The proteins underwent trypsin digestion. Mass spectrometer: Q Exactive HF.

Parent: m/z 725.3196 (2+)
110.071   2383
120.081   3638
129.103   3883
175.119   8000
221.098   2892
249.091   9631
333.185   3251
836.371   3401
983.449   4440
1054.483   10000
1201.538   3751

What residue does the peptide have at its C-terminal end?
R = arginine.

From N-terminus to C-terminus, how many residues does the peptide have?
The peptide has 13 residues.

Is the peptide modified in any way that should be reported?
Yes. Modification(s): oxidation on M1.

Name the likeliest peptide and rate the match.
1. M(+15.99)TFAFESTADGTR [very high, 99%]

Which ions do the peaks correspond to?
120.081 is imm F | 175.119 is y1+ | 221.098 is a2+ | 249.091 is b2+ | 333.185 is y3+ | 836.371 is y8+ | 983.449 is y9+ | 1054.483 is y10+ | 1201.538 is y11+

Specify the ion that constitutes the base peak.
m/z 1054.483 is identified as y10+, representing the last 10 residues (AFESTADGTR), charge 1+.

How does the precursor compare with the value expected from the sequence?
The deviation from the calculated m/z of 725.3194 is +0.3 ppm.

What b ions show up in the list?
b2.

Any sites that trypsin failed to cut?
There are none.